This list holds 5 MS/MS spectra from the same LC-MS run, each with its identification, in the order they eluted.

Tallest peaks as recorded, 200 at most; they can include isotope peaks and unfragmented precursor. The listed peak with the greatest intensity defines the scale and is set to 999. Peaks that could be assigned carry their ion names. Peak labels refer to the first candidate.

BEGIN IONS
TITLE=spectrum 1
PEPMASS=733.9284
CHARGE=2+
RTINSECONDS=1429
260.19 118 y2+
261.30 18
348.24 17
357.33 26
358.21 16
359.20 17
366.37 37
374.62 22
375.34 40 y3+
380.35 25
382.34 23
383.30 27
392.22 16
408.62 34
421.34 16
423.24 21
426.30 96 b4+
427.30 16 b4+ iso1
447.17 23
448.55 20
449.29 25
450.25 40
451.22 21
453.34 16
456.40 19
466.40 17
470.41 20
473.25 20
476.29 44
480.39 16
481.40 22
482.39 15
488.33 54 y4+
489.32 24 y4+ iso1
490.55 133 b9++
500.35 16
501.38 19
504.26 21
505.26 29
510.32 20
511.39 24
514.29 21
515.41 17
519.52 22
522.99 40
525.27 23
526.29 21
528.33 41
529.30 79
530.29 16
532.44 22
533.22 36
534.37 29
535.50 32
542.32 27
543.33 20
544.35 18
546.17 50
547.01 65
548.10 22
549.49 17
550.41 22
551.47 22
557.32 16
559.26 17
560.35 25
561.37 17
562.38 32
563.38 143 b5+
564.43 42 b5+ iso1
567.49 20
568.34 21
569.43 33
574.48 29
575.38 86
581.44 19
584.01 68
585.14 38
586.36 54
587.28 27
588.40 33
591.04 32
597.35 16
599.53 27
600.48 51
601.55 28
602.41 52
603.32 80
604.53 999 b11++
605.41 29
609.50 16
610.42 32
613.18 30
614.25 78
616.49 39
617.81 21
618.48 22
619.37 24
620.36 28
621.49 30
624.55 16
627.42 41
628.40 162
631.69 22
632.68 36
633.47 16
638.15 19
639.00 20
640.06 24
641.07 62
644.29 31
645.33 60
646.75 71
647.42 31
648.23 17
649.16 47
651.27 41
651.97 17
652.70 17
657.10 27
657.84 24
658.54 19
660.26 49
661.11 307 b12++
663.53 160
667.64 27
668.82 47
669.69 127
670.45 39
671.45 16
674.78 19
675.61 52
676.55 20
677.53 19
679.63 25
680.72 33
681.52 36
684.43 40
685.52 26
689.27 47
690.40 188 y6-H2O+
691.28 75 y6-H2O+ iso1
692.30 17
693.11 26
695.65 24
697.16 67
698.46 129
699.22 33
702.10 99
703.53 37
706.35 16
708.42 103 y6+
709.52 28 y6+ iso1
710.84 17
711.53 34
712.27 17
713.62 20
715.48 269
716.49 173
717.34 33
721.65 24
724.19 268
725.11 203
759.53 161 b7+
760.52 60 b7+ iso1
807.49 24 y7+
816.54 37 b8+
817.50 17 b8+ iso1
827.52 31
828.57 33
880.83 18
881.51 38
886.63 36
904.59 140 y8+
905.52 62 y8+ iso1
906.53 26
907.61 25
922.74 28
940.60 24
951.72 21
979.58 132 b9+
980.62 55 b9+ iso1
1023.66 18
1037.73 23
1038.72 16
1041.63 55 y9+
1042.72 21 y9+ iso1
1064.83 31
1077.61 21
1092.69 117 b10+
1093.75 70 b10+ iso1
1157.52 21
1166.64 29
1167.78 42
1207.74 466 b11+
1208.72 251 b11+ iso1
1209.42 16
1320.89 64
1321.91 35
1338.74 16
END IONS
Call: GIVRHPVGYIDLK
Assignment confidence: 99%
Modifications: none
Organism: Bacillus subtilis
Stretches of unproven order: G1-R4

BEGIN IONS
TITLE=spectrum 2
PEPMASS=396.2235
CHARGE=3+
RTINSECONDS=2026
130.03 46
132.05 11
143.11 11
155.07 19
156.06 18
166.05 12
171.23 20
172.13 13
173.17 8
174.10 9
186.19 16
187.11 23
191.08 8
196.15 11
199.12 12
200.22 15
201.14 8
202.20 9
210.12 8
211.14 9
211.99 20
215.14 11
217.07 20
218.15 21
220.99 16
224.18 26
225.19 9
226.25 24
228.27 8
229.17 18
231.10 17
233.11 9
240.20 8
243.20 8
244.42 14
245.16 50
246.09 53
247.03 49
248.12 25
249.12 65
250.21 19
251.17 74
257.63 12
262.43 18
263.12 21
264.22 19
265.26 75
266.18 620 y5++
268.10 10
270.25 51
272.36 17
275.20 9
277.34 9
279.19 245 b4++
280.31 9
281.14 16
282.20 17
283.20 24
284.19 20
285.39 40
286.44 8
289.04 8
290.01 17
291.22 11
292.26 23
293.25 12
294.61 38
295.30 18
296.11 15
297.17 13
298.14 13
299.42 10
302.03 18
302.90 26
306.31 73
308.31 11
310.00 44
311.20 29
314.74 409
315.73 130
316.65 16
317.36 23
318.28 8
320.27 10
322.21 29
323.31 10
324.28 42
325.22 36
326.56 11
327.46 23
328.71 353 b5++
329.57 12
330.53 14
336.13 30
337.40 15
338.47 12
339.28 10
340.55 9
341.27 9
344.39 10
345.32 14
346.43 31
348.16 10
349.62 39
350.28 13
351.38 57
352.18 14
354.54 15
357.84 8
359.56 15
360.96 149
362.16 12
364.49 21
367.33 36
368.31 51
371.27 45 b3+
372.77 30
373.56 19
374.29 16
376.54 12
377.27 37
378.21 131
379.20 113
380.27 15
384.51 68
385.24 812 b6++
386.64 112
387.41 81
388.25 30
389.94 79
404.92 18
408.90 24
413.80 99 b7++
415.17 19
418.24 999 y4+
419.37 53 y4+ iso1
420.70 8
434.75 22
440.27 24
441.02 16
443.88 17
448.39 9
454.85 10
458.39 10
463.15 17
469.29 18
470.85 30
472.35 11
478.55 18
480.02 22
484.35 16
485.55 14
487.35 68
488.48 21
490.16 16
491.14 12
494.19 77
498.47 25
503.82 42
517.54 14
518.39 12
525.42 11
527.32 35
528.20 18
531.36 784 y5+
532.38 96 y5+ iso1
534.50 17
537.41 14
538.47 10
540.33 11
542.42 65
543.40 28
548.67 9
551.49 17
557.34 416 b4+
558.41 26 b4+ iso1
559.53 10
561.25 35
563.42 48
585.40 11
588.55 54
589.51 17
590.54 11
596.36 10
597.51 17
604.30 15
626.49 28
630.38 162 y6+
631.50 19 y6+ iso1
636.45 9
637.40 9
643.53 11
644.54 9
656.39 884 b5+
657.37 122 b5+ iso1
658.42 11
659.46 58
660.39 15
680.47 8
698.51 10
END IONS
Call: RDVWVIGVDK
Assignment confidence: 99%
Modifications: none
Organism: Bacillus subtilis
Stretches of unproven order: R1-V3, V8-K10

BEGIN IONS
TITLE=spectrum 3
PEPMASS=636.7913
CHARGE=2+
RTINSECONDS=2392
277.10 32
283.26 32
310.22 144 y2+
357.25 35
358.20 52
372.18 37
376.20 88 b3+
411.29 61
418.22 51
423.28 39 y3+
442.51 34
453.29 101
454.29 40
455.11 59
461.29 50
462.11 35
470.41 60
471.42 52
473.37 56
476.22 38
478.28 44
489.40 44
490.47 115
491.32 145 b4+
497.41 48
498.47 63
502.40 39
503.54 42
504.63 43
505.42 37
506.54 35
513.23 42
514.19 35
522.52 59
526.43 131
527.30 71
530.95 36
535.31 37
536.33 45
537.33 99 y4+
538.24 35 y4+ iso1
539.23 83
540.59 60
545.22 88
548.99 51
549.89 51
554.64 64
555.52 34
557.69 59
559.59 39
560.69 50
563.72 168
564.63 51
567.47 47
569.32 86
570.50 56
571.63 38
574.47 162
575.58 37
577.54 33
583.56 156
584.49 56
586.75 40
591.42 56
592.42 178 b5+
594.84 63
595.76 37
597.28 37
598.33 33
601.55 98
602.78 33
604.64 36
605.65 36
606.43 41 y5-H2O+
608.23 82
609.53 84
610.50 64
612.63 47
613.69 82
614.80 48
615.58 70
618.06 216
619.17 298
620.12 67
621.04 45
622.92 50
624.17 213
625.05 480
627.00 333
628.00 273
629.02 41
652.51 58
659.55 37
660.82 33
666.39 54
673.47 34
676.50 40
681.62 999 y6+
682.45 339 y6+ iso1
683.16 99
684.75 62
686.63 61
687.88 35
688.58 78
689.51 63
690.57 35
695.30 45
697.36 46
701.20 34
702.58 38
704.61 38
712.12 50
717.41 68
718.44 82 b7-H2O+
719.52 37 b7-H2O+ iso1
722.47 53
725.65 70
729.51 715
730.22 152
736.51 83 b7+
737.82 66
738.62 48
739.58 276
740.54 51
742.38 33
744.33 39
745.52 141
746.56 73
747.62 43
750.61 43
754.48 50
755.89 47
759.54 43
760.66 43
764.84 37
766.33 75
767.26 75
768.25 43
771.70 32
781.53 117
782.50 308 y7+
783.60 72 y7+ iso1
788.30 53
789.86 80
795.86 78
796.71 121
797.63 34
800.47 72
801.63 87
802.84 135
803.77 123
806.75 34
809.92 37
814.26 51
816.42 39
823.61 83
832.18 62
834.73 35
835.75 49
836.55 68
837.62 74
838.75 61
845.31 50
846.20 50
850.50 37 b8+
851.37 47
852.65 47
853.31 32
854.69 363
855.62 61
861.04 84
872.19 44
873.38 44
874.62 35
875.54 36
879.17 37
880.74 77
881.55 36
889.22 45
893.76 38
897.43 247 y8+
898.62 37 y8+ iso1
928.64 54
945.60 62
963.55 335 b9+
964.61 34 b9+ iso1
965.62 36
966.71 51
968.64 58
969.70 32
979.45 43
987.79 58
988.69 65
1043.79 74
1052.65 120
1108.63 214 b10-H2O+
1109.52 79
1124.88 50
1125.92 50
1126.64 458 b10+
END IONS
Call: EFVDTGSNLYQ
Assignment confidence: 99%
Modifications: none
Organism: Bacillus subtilis
Stretches of unproven order: E1-V3, G6-S7

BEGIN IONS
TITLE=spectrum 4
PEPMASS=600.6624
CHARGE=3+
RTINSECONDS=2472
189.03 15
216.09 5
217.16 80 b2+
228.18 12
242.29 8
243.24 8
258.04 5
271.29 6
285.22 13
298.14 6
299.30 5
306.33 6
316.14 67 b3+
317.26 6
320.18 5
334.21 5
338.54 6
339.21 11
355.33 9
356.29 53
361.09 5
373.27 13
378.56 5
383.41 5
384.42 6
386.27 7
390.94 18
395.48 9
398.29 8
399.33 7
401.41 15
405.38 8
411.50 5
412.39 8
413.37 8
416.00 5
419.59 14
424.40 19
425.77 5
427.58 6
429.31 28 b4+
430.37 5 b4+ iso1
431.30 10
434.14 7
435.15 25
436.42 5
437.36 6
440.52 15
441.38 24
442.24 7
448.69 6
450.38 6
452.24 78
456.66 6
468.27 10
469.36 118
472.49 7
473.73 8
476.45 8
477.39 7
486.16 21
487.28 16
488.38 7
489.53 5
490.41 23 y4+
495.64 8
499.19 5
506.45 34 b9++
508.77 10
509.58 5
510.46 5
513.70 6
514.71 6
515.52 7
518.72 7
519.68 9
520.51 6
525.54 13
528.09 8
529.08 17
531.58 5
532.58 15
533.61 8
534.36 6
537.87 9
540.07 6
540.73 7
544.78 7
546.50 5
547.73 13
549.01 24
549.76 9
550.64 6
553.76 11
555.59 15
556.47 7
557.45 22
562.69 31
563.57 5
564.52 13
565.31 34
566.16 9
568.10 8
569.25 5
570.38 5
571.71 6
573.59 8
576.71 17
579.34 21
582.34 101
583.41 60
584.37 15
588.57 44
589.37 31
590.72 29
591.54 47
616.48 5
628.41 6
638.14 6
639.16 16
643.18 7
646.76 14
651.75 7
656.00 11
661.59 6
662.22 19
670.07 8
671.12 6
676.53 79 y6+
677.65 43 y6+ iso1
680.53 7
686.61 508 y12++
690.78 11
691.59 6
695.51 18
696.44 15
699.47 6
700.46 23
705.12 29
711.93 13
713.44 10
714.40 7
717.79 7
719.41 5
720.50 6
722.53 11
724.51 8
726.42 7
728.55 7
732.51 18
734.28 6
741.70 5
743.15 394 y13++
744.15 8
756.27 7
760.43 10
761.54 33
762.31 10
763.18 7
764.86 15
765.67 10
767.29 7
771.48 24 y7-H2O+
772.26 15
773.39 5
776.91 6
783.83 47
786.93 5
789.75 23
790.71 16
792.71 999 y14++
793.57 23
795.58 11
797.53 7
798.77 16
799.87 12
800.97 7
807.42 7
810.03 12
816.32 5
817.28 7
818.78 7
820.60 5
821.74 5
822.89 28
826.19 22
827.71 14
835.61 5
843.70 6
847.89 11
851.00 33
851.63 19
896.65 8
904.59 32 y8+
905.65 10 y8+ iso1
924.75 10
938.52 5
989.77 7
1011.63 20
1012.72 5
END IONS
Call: SEVLPRDVDLSVELTK
Assignment confidence: 99%
Modifications: none
Organism: Bacillus subtilis
Stretches of unproven order: S1-E2, P5-V8, S11-V12, E13-K16

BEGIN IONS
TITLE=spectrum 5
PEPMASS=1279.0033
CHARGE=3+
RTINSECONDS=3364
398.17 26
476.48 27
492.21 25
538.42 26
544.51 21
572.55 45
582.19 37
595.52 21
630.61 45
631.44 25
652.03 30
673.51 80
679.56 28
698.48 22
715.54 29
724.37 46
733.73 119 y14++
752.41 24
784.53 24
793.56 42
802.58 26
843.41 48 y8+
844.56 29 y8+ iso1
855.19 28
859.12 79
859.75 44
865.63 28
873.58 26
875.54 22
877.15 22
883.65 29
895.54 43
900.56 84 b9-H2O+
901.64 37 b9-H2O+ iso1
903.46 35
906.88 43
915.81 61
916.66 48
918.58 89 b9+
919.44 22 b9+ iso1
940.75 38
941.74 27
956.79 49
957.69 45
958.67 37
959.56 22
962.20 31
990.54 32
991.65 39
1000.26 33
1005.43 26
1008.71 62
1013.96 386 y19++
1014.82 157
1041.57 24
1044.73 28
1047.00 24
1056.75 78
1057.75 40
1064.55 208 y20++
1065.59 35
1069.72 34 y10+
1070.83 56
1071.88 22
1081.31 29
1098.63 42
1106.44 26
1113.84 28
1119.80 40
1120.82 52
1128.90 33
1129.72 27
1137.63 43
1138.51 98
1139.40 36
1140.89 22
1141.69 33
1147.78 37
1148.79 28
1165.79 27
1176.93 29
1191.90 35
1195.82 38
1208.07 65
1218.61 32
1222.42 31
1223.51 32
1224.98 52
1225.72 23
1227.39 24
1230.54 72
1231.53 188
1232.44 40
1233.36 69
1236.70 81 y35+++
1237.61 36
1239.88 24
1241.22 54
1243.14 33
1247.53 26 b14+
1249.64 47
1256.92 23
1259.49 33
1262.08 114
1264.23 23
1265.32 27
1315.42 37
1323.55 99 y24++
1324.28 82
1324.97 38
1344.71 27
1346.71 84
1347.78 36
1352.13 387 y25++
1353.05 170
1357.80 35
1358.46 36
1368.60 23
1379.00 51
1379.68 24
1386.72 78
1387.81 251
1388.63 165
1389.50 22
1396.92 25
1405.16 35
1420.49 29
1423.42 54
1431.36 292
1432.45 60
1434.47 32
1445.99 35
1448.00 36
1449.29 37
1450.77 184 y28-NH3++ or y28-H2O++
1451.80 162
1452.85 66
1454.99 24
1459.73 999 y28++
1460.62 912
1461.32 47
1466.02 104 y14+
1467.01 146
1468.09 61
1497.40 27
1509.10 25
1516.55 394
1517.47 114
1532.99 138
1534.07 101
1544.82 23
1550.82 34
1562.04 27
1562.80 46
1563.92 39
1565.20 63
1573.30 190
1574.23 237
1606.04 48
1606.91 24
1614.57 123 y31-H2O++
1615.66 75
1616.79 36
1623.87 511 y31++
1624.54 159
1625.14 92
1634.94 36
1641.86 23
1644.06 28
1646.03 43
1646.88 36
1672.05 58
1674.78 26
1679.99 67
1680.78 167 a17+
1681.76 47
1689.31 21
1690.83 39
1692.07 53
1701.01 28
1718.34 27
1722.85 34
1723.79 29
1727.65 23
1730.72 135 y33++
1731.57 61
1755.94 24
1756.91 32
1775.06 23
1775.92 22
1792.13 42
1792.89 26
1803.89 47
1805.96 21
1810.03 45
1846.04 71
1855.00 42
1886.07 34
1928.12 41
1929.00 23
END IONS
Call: GASC[Carbamidomethyl]TITNIGSAGGQWFTPVINHPEVAILGIGRIAEK
Assignment confidence: 90%
Modifications: carbamidomethylation on C4
Organism: Bacillus subtilis
Stretches of unproven order: G1-A2, S3-C4, T5-I6, T7-I9, G10-A12, Q15-F17, P19-H23, P24-A27, G30-K37

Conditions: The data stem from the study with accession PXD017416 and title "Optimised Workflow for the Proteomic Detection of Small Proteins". The origin of the sample is Bacillus subtilis subsp. subtilis str. 168. The sample: strain: 168 trp+; material: cells (intracellular proteins); extract: Lys-C digest; method: LTQ Orbitrap Elite, CID. Precursor fragmentation: CID. Fragment tolerance: 0.5 m/z.